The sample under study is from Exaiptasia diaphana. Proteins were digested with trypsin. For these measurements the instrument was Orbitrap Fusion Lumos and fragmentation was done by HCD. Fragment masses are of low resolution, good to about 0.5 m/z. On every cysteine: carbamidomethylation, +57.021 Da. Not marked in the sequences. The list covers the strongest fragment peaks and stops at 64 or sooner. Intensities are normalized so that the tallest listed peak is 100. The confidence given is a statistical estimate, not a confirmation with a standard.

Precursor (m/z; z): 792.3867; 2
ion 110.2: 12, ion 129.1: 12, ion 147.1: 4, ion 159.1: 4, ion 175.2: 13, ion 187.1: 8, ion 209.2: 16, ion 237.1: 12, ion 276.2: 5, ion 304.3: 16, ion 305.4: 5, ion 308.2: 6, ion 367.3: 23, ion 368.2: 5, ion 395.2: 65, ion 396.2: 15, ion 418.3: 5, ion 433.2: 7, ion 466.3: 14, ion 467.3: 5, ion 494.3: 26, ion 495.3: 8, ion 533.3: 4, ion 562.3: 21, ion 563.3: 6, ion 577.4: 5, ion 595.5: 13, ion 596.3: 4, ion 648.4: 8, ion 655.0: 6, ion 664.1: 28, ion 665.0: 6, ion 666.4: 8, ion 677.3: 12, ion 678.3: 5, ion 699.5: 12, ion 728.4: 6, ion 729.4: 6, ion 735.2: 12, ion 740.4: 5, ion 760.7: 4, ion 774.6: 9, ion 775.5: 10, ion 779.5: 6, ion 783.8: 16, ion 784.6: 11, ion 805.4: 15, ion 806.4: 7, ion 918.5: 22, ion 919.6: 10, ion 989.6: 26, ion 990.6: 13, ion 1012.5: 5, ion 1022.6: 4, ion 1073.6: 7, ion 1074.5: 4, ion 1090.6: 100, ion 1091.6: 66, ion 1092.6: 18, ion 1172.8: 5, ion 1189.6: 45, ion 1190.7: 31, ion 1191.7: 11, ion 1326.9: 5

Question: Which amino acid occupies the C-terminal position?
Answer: R, that is, arginine.

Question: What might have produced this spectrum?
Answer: DAAHVTALKDEEER (confidence 99%)

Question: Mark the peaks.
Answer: 1090.6 = y9+, 1091.6 = y9+ M+1, 395.2 = b4+, 1189.6 = y10+, 1190.7 = y10+ M+1, 664.1 = y11++, 989.6 = y8+, 494.3 = b5+, 367.3 = a4+, 918.5 = y7+, 562.3 = y4+, 304.3 = y2+, 783.8 = parent-H2O++, 396.2 = b4+ M+1, 805.4 = y6+, 466.3 = a5+, 175.2 = y1+, 990.6 = y8+ M+1, 595.5 = b6+ or y10++, 677.3 = y5+, 735.2 = y13++, 699.5 = y12++, 110.2 = imm(H), 919.6 = y7+ M+1, 187.1 = b2+, 648.4 = b7-H2O+, 666.4 = b7+, 433.2 = y3+, 1073.6 = y9-NH3+, 806.4 = y6+ M+1, 563.3 = y4+ M+1, 779.5 = b8+, 655.0 = y11-H2O++, 1326.9 = y11+, 577.4 = b6-H2O+, 678.3 = y5+ M+1, 1172.8 = y10-NH3+, 159.1 = a2+, 1074.5 = y9-NH3+ M+1, 1022.6 = b10+

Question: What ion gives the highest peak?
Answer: What appears at m/z 1090.6 is y9+, namely the last 9 residues (TALKDEEER), charge 1+.

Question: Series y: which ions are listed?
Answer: y1, y2, y3, y4, y5, y6, y7, y8, y9, y10, y11, y12 and y13.

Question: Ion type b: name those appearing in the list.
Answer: b2, b4, b5, b7, b8 and b10.